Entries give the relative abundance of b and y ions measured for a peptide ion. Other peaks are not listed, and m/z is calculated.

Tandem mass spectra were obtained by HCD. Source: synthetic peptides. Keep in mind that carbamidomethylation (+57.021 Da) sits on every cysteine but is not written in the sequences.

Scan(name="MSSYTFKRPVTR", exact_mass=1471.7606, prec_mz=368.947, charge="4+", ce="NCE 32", peaks=[(175.1190,2100,"y1"),(236.6475,200,"y4^2"),(276.1666,400,"y2"),(301.8556,100,"y7^3"),(314.6981,500,"y5^2"),(335.5382,300,"y8^3"),(378.7456,2200,"y6^2"),(389.8926,400,"y9^3"),(418.9033,200,"y10^3"),(447.9140,200,"y11^3"),(452.2798,3601,"y7^2"),(472.2878,2400,"y4"),(502.8036,10000,"y8^2"),(584.3353,6001,"y9^2"),(627.8513,2800,"y10^2")])

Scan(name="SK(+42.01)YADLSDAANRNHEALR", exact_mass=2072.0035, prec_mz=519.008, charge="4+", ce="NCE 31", peaks=[(175.1190,800,"y1"),(258.1448,4399,"b2"),(313.1745,100,"y5^2"),(359.2401,900,"y3"),(384.5391,900,"y10^3"),(421.2082,1400,"b3"),(422.8814,600,"y11^3"),(448.2465,200,"y7^2"),(451.8921,900,"y12^3"),(488.2827,400,"y4"),(489.5868,800,"y13^3"),(492.2453,200,"b4"),(505.2679,800,"y8^2"),(527.9291,500,"y14^3"),(540.7865,3000,"y9^2"),(551.6082,800,"y15^3"),(576.3051,5400,"y10^2"),(605.9626,1400,"y16^3"),(607.2722,1801,"b5"),(633.8185,6899,"y11^2"),(677.3345,10000,"y12^2"),(720.3563,200,"b6"),(733.8766,3101,"y13^2"),(791.3900,8501,"y14^2"),(826.9086,4199,"y15^2")])

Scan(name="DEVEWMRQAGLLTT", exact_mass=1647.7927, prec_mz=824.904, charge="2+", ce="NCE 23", peaks=[(120.0655,300,"y1"),(221.1132,6099,"y2"),(245.0768,1500,"b2"),(334.1973,3000,"y3"),(344.1452,1300,"b3"),(447.2813,400,"y4"),(473.1878,1500,"b4"),(504.3028,900,"y5"),(573.2559,300,"b9^2"),(575.3399,400,"y6"),(601.7666,3101,"b10^2"),(653.3347,100,"y11^2"),(658.3086,10000,"b11^2"),(659.2672,800,"b5"),(702.8688,200,"y12^2"),(703.3985,400,"y7"),(714.8506,5000,"b12^2"),(765.3745,7900,"b13^2"),(790.3076,500,"b6"),(859.4996,1100,"y8"),(946.4088,700,"b7"),(990.5401,900,"y9"),(1074.4673,800,"b8"),(1145.5044,2100,"b9"),(1176.6194,800,"y10"),(1202.5259,1700,"b10"),(1305.6620,400,"y11"),(1315.6100,3899,"b11"),(1428.6940,900,"b12")])

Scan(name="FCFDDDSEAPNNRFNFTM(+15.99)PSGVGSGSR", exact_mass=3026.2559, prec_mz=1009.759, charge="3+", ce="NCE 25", peaks=[(175.1190,200,"y1"),(308.1064,6001,"b2"),(402.2039,600,"y9^2"),(406.2045,100,"y4"),(455.1747,700,"b3"),(463.2259,700,"y5"),(475.7216,300,"y10^2"),(526.2455,200,"y11^2"),(562.2944,100,"y6"),(570.2017,900,"b4"),(619.3158,500,"y7"),(685.2286,700,"b5"),(706.3478,200,"y8"),(784.8072,100,"b13^2"),(800.2556,800,"b6"),(803.4006,5498,"y9"),(808.3859,500,"y15^2"),(858.3414,100,"b14^2"),(865.4073,500,"y16^2"),(887.2876,300,"b7"),(915.3629,400,"b15^2"),(922.4288,400,"y17^2"),(950.4360,1100,"y10"),(970.9552,10000,"y18^2"),(1006.4738,4500,"y19^2"),(1016.3302,600,"b8"),(1051.4836,800,"y11"),(1070.9951,1500,"y20^2"),(1087.3673,1200,"b9"),(1112.9386,600,"b18^2"),(1114.5111,1899,"y21^2"),(1172.0245,1500,"y22^2"),(1198.5521,700,"y12"),(1229.5381,1801,"y23^2"),(1287.0515,2500,"y24^2"),(1312.5950,300,"y13"),(1360.5857,5601,"y25^2"),(1440.6011,200,"y26^2"),(1459.6635,200,"y14")])

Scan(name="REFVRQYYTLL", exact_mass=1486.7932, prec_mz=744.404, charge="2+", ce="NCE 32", peaks=[(132.1019,1700,"y1"),(245.1860,4299,"y2"),(286.1510,2700,"b2"),(344.6981,2400,"b5^2"),(408.7274,1400,"b6^2"),(490.2591,2600,"b7^2"),(532.2878,2200,"b4"),(571.7907,3799,"b8^2"),(622.3146,7900,"b9^2"),(678.8566,10000,"b10^2"),(800.4189,1500,"y6"),(956.5200,1200,"y7"),(1202.6569,4900,"y9"),(1331.6995,5098,"y10")])

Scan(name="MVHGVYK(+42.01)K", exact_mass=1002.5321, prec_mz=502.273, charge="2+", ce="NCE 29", peaks=[(147.1128,800,"y1"),(231.1162,400,"b2"),(317.2183,500,"y2"),(368.1751,1400,"b3"),(387.2189,10000,"y6^2"),(425.1966,300,"b4"),(436.7531,800,"y7^2"),(480.2816,800,"y3"),(524.2650,300,"b5"),(579.3501,400,"y4"),(636.3715,3101,"y5"),(687.3283,300,"b6"),(773.4304,1801,"y6"),(857.4338,300,"b7"),(872.4988,200,"y7")])

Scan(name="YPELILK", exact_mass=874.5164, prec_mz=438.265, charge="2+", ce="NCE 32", peaks=[(147.1128,3899,"y1"),(260.1969,2900,"y2"),(261.1234,700,"b2"),(356.7338,10000,"y6^2"),(373.2809,1300,"y3"),(390.1660,500,"b3"),(486.3650,2400,"y4"),(503.2500,400,"b4"),(615.4076,3401,"y5"),(712.4603,6899,"y6")])

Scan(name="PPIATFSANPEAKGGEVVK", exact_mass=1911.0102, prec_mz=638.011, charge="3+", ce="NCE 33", peaks=[(147.1128,6001,"y1"),(195.1128,1000,"b2"),(246.1812,3899,"y2"),(308.1969,3501,"b3"),(345.2496,1300,"y3"),(358.7187,800,"y7^2"),(379.2340,3601,"b4"),(394.2372,1500,"y8^2"),(458.7585,300,"y9^2"),(474.2922,200,"y4"),(480.2816,2400,"b5"),(507.2849,8701,"y10^2"),(531.3137,1100,"y5"),(564.3064,1000,"y11^2"),(588.3351,10000,"y6"),(599.8250,400,"y12^2"),(627.3501,2000,"b6"),(643.3409,1400,"y13^2"),(691.3591,100,"b14^2"),(714.3821,2400,"b7"),(716.4301,4099,"y7"),(716.8752,1400,"y14^2"),(719.8699,200,"b15^2"),(767.3990,3601,"y15^2"),(784.3912,2000,"b16^2"),(785.4192,5698,"b8"),(787.4672,7798,"y8"),(802.9175,3899,"y16^2"),(833.9254,900,"b17^2"),(859.4596,1400,"y17^2"),(899.4622,9800,"b9"),(907.9860,1200,"y18^2"),(916.5098,2100,"y9"),(1013.5626,7402,"y10"),(1125.5575,1100,"b11"),(1127.6055,1100,"y11"),(1196.5946,1000,"b12"),(1198.6426,600,"y12"),(1285.6747,700,"y13")])

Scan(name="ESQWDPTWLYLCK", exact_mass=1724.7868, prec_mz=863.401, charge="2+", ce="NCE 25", peaks=[(147.1128,400,"y1"),(307.1435,1500,"y2"),(345.1405,1600,"b3"),(420.2275,1500,"y3"),(531.2198,600,"b4"),(583.2908,2400,"y4"),(646.2467,600,"b5"),(696.3749,800,"y5"),(983.5019,500,"y7"),(1080.5547,10000,"y8"),(1195.5817,5400,"y9"),(1381.6609,3701,"y10")])

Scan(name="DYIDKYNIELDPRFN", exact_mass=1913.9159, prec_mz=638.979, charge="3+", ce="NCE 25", peaks=[(133.0608,300,"y1"),(267.1452,600,"y4^2"),(279.0975,3000,"b2"),(324.6586,200,"y5^2"),(381.2007,300,"y6^2"),(392.1816,600,"b3"),(445.7220,200,"y7^2"),(456.7085,500,"b7^2"),(502.2640,200,"y8^2"),(507.2086,100,"b4"),(513.2505,500,"b8^2"),(533.2831,10000,"y4"),(577.7719,500,"b9^2"),(634.3139,600,"b10^2"),(648.3100,1899,"y5"),(704.8646,200,"y11^2"),(761.3940,2500,"y6"),(762.3781,2600,"y12^2"),(798.3668,300,"b6"),(818.9201,3501,"y13^2"),(890.4366,1700,"y7"),(912.4098,1899,"b7"),(1003.5208,100,"y8"),(1025.4939,800,"b8"),(1154.5364,600,"b9")])

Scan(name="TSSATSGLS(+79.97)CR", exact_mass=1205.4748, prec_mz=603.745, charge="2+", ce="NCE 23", peaks=[(175.1190,700,"y1"),(189.0870,5601,"b2"),(276.1190,1100,"b3"),(335.1496,1400,"y2"),(347.1561,2800,"b4"),(430.6702,1400,"y7^2"),(448.2038,2700,"b5"),(466.1888,300,"y8^2"),(502.1479,4399,"y3"),(509.7048,6401,"y9^2"),(535.2358,1600,"b6"),(553.2208,1899,"y10^2"),(592.2573,600,"b7"),(615.2320,1100,"y4"),(672.2535,6299,"y5"),(705.3414,1100,"b8"),(759.2855,10000,"y6"),(860.3332,9800,"y7"),(931.3703,3301,"y8"),(1018.4023,6699,"y9")])

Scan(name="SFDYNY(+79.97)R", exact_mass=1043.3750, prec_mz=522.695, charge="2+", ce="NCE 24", peaks=[(175.1190,300,"y1"),(235.1077,2700,"b2"),(350.1347,1700,"b3"),(405.6445,400,"y5^2"),(418.1486,400,"y2"),(479.1787,1000,"y6^2"),(532.1915,1500,"y3"),(695.2549,2900,"y4"),(810.2818,10000,"y5"),(957.3502,100,"y6")])

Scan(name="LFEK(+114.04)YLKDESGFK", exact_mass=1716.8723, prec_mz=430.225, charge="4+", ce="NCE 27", peaks=[(147.1128,3701,"y1"),(219.6210,500,"y4^2"),(261.1598,4099,"b2"),(294.1812,1200,"y2"),(316.6738,500,"b4^2"),(351.2027,4099,"y3"),(390.2024,600,"b3"),(405.7032,3701,"y7^2"),(438.2347,3301,"y4"),(443.5663,600,"y10^3"),(462.2453,10000,"y8^2"),(486.5805,700,"y11^3"),(535.6033,8701,"y12^3"),(543.7769,8101,"y9^2"),(567.2773,1801,"y5"),(632.3402,400,"b4"),(664.8459,5000,"y10^2"),(682.3043,8599,"y6"),(729.3672,2800,"y11^2"),(795.4036,900,"b5"),(810.3992,3999,"y7"),(923.4833,1300,"y8"),(1086.5466,900,"y9")])

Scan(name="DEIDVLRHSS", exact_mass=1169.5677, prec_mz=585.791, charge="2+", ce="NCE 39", peaks=[(106.0499,600,"y1"),(193.0819,700,"y2"),(245.0768,10000,"b2"),(300.1666,100,"y5^2"),(330.1408,2000,"y3"),(349.7008,500,"y6^2"),(358.1609,800,"b3"),(407.2143,400,"y7^2"),(463.7563,500,"y8^2"),(473.1878,1000,"b4"),(486.2419,1899,"y4"),(489.7538,100,"b8^2"),(533.2698,100,"b9^2"),(572.2562,200,"b5"),(599.3260,3601,"y5"),(698.3944,4099,"y6"),(813.4213,8198,"y7"),(841.4414,900,"b7"),(926.5054,2000,"y8"),(978.5003,100,"b8")])